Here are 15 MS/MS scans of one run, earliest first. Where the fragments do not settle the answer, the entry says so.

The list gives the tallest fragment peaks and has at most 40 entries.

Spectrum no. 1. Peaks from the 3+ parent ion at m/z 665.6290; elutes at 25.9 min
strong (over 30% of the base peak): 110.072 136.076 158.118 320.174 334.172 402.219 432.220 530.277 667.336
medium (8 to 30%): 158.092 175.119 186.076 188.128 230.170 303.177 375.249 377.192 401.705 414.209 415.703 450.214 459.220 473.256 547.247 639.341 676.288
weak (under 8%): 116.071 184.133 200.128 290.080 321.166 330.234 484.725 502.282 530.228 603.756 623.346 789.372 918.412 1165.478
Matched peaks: y1 = 175.119, y3 = 303.177, y4 = 432.220, y5 = 547.247, y6 = 676.288, y7 = 789.372, y8 = 918.412, y10 = 1165.478, b2 = 402.219, b3 = 473.256, b4 = 530.277, b5 = 667.336, b5++ = 334.172, b6++ = 415.703, b7++ = 459.220, b9++ = 603.756, y1-NH3 = 158.092, y4-H2O = 414.209, b7-H2O++ = 450.214, a4 = 502.282, a5 = 639.341, C[Carbamidomethyl]E internal = 290.080, imm. H = 110.072, imm. Y = 136.076, tag ion = 230.170
Plausible peptides:
- [TMT6plex]-GDAGHYSC[Carbamidomethyl]EIEN[Deamidated]EAGR [secure]
PTMs: a TMT 6/10/11-plex tag on the N-terminus, carbamidomethylation on C8 and deamidation on N12; Calculated mass: 1993.8639 Da; Explained intensity: 74%; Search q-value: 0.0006; Protein match: Titin (Ttn, A2ASS6)

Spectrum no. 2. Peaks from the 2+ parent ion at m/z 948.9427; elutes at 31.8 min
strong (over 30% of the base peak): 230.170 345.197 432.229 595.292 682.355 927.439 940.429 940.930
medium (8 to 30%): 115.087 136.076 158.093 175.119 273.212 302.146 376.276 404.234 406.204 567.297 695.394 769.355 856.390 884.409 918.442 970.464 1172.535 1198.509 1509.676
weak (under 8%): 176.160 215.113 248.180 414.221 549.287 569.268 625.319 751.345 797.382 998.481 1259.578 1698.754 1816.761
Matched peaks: y1 = 175.119, y4 = 406.204, y5 = 569.268, y6 = 682.355, y7 = 797.382, y8 = 884.409, b1 = 345.197, b2 = 432.229, b3 = 595.292, b5 = 769.355, b6 = 856.390, y1-NH3 = 158.093, y2-NH3 = 215.113, y3-NH3 = 302.146, b2-H2O = 414.221, b5-H2O = 751.345, a2 = 404.234, a3 = 567.297, imm. Y = 136.076, tag ion = 230.170
Plausible peptides:
- [TMT6plex]-DSYSSSRSDLYSSGR as its M+1 isotope [probable]
PTMs: a TMT 6/10/11-plex tag on the N-terminus; Calculated mass: 1894.8860 Da; Explained intensity: 54%; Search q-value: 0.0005

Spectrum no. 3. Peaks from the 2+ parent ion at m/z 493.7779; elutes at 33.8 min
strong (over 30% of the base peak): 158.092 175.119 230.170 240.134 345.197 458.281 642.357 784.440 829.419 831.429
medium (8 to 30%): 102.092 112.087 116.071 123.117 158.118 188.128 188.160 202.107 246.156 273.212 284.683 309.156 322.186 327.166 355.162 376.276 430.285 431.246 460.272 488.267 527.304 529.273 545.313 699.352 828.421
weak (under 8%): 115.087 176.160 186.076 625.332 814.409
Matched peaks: y1 = 175.119, y5 = 529.273, y6 = 642.357, b1 = 345.197, b2 = 458.281, b3 = 545.313, b5 = 699.352, y1-NH3 = 158.092, y6-NH3 = 625.332, b3-H2O = 527.304, a2 = 430.285, LSD[Dehydrated]G internal = 355.162, imm. R-NH3 = 112.087, tag ion = 230.170
Plausible peptides:
- [TMT6plex]-DLSD[Dehydrated]GLR [probable]
PTMs: a TMT 6/10/11-plex tag on the N-terminus and dehydration on D4; Calculated mass: 985.5395 Da; Explained intensity: 53%; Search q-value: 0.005

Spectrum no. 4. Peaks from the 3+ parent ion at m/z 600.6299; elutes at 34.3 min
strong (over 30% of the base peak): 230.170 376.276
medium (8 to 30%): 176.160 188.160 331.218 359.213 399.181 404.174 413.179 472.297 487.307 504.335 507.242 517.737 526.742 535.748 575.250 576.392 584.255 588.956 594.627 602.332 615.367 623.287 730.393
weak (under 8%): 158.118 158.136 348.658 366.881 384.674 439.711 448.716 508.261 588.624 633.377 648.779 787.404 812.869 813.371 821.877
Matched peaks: y1 = 376.276, y2 = 504.335, y6++ = 507.242, b1 = 359.213, b2 = 472.297, b5 = 787.404, y2-NH3 = 487.307, y4-NH3++ = 384.674, a1 = 331.218, parent-H2O+++ = 594.627, tag ion = 230.170
Plausible peptides:
- [TMT6plex]-ELEGEVENEQK[TMT6plex] with a calcium ion in place of two protons (+37.947 Da) (unlocalised) [probable]

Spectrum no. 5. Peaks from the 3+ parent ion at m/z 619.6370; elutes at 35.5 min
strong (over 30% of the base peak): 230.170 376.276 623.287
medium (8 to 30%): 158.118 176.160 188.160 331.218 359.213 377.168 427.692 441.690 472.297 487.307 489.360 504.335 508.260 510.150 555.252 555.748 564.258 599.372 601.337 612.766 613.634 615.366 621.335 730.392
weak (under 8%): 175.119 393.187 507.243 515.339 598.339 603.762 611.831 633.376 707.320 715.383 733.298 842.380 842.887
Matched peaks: none
Plausible peptides: unassigned

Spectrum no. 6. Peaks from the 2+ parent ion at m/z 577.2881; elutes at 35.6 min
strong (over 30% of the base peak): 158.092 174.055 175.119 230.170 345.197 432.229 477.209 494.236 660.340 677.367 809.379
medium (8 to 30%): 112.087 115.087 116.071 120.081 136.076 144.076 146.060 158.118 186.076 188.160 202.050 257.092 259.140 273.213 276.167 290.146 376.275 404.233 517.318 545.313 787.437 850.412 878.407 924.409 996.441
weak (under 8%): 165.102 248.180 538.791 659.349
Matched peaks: y1 = 175.119, y2 = 276.167, y3 = 494.236, y6 = 809.379, b1 = 345.197, b2 = 432.229, b3 = 545.313, b4 = 660.340, b5 = 878.407, y1-NH3 = 158.092, y2-NH3 = 259.140, y3-NH3 = 477.209, a2 = 404.233, a3 = 517.318, a5 = 850.412, imm. R-NH3 = 112.087, tag ion = 230.170
Plausible peptides:
- [TMT6plex]-DSLDW[Dioxidation]TR [probable]
PTMs: a TMT 6/10/11-plex tag on the N-terminus and dioxidation on W5; Calculated mass: 1152.5614 Da; Explained intensity: 66%; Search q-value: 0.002; Protein match: Bifunctional arginine demethylase and lysyl-hydroxylase JMJD6 (Jmjd6, Q9ERI5)

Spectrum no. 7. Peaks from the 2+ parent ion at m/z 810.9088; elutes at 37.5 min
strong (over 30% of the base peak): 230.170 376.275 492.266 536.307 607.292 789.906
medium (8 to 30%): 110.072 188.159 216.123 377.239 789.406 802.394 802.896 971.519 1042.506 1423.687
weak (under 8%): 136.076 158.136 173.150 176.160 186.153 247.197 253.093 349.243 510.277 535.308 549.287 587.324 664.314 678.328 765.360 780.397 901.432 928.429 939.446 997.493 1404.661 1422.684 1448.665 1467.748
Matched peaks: y1 = 376.275, y2 = 536.307, b1 = 377.239, b2 = 492.266, b3 = 607.292, b4 = 664.314, b5 = 765.360, b6 = 928.429, a1 = 349.243, imm. Y = 136.076, tag ion = 230.170
Plausible peptides:
- [TMT6plex]-FDDGTYRC[Carbamidomethyl]K[TMT6plex] as its M+1 isotope [probable]
PTMs: a TMT 6/10/11-plex tag on the N-terminus, carbamidomethylation on C8 and a TMT 6/10/11-plex tag on K9; Calculated mass: 1618.8179 Da; Explained intensity: 52%; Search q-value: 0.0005; Protein match: Titin (Ttn, A2ASS6)

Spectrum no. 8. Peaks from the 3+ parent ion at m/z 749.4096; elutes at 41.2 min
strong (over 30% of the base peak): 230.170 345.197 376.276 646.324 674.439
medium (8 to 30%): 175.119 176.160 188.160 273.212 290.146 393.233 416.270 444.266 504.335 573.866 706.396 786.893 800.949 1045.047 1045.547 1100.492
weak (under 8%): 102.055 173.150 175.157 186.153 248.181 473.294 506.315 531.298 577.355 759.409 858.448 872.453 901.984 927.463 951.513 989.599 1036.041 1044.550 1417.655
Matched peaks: y1 = 376.276, y2 = 504.335, y4 = 674.439, y6++ = 573.866, y10++ = 800.949, y12++ = 901.984, y13++ = 951.513, b1 = 345.197, b2 = 444.266, b3 = 531.298, b4 = 646.324, b5 = 759.409, b8 = 1100.492, b10++ = 786.893, b13-NH3++ = 927.463, a2 = 416.270, DK[TMT6plex] internal = 473.294, imm. E = 102.055, tag ion = 230.170
Plausible peptides:
- [TMT6plex]-DVSDIED[Dehydrated]DK[TMT6plex]DGIQK[TMT6plex] [uncertain]
- [TMT6plex]-DVSDIEDD[Dehydrated]K[TMT6plex]DGIQK[TMT6plex] [uncertain]
- [TMT6plex]-DVSDIE[Dehydrated]DDK[TMT6plex]DGIQK[TMT6plex] [outside chance]
Too few site-determining ions to place the modification firmly.
Protein match: Hexokinase-2 (Hk2, O08528)

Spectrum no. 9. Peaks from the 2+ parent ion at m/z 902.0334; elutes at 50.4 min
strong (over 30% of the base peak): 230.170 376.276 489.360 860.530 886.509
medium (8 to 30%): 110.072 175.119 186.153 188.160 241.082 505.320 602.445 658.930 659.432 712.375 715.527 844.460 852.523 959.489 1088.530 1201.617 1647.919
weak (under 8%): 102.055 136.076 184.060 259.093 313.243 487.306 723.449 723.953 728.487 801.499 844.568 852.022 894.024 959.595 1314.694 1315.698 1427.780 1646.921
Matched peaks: y1 = 376.276, y2 = 489.360, y3 = 602.445, y4 = 715.527, y5 = 844.568, y6 = 959.595, b3 = 487.306, b5 = 844.460, b6 = 959.489, b7 = 1088.530, b8 = 1201.617, b9 = 1314.694, b10 = 1427.780, imm. E = 102.055, tag ion = 230.170, b9 isotope = 1315.698
Plausible peptides:
- [TMT6plex]-TGVEK[Succinyl]DEIILK[TMT6plex] [probable]
PTMs: a TMT 6/10/11-plex tag on the N-terminus, succinylation on K5 and a TMT 6/10/11-plex tag on K11; Calculated mass: 1802.0443 Da; Explained intensity: 54%; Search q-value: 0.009; Protein match: Titin (Ttn, A2ASS6)

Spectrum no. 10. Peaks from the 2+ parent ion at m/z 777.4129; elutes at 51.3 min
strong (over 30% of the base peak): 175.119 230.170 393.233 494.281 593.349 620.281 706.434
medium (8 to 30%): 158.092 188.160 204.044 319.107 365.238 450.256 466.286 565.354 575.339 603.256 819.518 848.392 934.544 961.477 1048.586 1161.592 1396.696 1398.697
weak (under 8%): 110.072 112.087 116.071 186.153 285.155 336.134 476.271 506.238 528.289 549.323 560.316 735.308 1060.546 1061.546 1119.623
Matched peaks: none
Plausible peptides: unassigned

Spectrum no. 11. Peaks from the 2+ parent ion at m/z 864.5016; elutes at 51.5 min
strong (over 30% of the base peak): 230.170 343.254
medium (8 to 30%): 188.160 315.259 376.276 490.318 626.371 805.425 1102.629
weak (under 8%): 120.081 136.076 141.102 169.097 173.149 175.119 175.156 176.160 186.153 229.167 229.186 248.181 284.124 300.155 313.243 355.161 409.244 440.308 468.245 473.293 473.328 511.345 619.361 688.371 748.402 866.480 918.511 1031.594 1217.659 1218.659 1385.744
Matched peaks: y1 = 376.276, y2 = 490.318, y3 = 619.361, y4 = 748.402, y5 = 805.425, y6 = 918.511, y7 = 1031.594, y8 = 1102.629, y9 = 1217.659, y11 = 1385.744, b1 = 343.254, b2 = 440.308, b3 = 511.345, b4 = 626.371, y2-NH3 = 473.293, a1 = 315.259, PA-CO internal = 141.102, PA internal = 169.097, PAN[Deamidated] internal = 284.124, N[Deamidated]AL internal = 300.155, PAN[Deamidated]A internal = 355.161, PAN[Deamidated]AL internal = 468.245, tag ion = 230.170, y9 isotope = 1218.659
Plausible peptides:
- [TMT6plex]-LPAN[Deamidated]ALLGEENK[TMT6plex] [secure]
PTMs: a TMT 6/10/11-plex tag on the N-terminus, deamidation on N4 and a TMT 6/10/11-plex tag on K12; Calculated mass: 1726.9871 Da; Explained intensity: 84%; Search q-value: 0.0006; Protein match: Long-chain specific acyl-CoA dehydrogenase, mitochondrial (Acadl, P51174)

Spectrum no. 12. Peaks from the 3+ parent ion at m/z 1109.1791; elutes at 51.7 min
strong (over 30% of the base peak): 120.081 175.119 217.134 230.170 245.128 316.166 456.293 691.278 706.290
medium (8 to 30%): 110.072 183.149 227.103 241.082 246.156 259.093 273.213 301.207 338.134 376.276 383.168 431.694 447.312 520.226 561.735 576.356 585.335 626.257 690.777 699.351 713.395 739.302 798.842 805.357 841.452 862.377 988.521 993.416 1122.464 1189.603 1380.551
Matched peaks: y1 = 175.119, y2 = 246.156, y4 = 456.293, y5 = 585.335, y6 = 713.395, y7 = 841.452, y8 = 988.521, y10 = 1189.603, b2 = 520.226, b4 = 706.290, b5 = 805.357, b6 = 862.377, b6++ = 431.694, b7 = 993.416, b8 = 1122.464, b8++ = 561.735, b9++ = 626.257, b10 = 1380.551, b10++ = 690.777, b11++ = 739.302, PF-CO internal = 217.134, EP internal = 227.103, EE-H2O internal = 241.082, PF internal = 245.128, EE internal = 259.093, PFA internal = 316.166, imm. H = 110.072, imm. F = 120.081, tag ion = 230.170, b10++ isotope = 691.278
Plausible peptides:
- [TMT6plex]-DHGEVGMEEEPFALGAEASNFQQEPIAR + a potassium ion in place of a proton (+37.956 Da) (site open) [probable]
Protein match: Synaptopodin (Synpo, Q8CC35)

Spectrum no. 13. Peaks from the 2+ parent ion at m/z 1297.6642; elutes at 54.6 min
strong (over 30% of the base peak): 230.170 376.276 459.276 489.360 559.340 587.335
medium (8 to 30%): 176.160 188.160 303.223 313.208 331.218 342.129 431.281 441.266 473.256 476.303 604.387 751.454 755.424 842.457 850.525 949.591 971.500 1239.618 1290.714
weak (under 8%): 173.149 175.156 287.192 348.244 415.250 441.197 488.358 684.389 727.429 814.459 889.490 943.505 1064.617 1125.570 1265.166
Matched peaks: y1 = 376.276, y2 = 489.360, y3 = 604.387, y4 = 751.454, y5 = 850.525, y6 = 949.591, y7 = 1064.617, y9 = 1290.714, b1 = 331.218, b2 = 459.276, b3 = 587.335, b4 = 684.389, b5 = 755.424, b6 = 842.457, b7 = 971.500, b2-H2O = 441.266, b9-CH4SO = 1125.570, b10-CH4SO = 1239.618, a1 = 303.223, a2 = 431.281, a3 = 559.340, a5 = 727.429, a6 = 814.459, a7 = 943.505, parent-CH4SO++ = 1265.166, PED internal = 342.129, PEDV internal = 441.197, tag ion = 230.170
Plausible peptides:
- [TMT6plex]-TQQPASEM[Oxidation]ANPEDVVFDLK[TMT6plex] as its M+1 isotope [secure]
PTMs: a TMT 6/10/11-plex tag on the N-terminus, oxidation on M8 and a TMT 6/10/11-plex tag on K19; Calculated mass: 2592.3147 Da; Explained intensity: 84%; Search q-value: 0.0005; Protein match: Isoform 3 of Titin (Ttn, A2ASS6-3)

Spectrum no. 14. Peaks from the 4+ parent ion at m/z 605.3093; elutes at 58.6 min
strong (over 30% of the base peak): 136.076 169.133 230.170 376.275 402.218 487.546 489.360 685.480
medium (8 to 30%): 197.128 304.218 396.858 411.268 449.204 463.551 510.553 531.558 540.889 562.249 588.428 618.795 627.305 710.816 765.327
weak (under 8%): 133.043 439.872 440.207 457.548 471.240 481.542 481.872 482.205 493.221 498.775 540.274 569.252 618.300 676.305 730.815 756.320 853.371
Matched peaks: y1 = 376.275, y2 = 489.360, y3 = 588.428, y4 = 685.480, b2 = 402.218, b3 = 562.249, b5 = 853.371, PV-CO internal = 169.133, PV internal = 197.128, imm. C(cam) = 133.043, imm. Y = 136.076, tag ion = 230.170
Plausible peptides:
- [TMT6plex]-GDC[Carbamidomethyl]YQVLIEDC[Carbamidomethyl]IPVLK[TMT6plex] with a calcium ion in place of two protons (+37.947 Da); the site is not settled [uncertain]

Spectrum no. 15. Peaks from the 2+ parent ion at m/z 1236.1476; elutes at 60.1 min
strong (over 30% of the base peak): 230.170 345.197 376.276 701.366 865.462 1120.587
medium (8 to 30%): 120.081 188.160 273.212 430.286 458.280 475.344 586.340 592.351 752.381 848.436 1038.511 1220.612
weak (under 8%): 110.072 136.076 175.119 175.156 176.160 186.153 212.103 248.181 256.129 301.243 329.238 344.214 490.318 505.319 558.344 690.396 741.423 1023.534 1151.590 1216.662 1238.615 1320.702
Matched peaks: y1 = 376.276, y2 = 505.319, y3 = 592.351, y4 = 752.381, y5 = 865.462, y7 = 1023.534, y8 = 1120.587, y10 = 1320.702, b1 = 345.197, b2 = 458.280, b3 = 586.340, b4 = 701.366, b5 = 848.436, b6 = 1038.511, b7 = 1151.590, b8 = 1238.615, b8-H2O = 1220.612, a2 = 430.286, a3 = 558.344, PGT internal = 256.129, imm. F = 120.081, tag ion = 230.170
Plausible peptides:
- [TMT6plex]-DIQDFW[Trp->Kynurenin]ISLPGTLC[Carbamidomethyl]SEK[TMT6plex] [probable]
PTMs: a TMT 6/10/11-plex tag on the N-terminus, oxidation to kynurenine on W6, carbamidomethylation on C14 and a TMT 6/10/11-plex tag on K17; Calculated mass: 2470.2820 Da; Explained intensity: 82%; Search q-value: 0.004; Protein match: Glypican-1 (Gpc1, Q9QZF2)

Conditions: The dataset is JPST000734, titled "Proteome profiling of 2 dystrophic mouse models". The sample comes from Mus musculus. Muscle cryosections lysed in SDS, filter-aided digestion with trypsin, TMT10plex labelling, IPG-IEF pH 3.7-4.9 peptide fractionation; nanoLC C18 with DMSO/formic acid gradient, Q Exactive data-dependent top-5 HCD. Recorded for this sample: strain: C57BL/6 background; material: tibialis anterior muscle; health: mixed: healthy and Duchenne muscular dystrophy models; time: 16 weeks of age; multiplexed genotypes: wild type, mdx, mdx52 (3 mice each); fraction: IEF fraction 17. Protease: trypsin. Instrument: Q Exactive; fragmentation: HCD.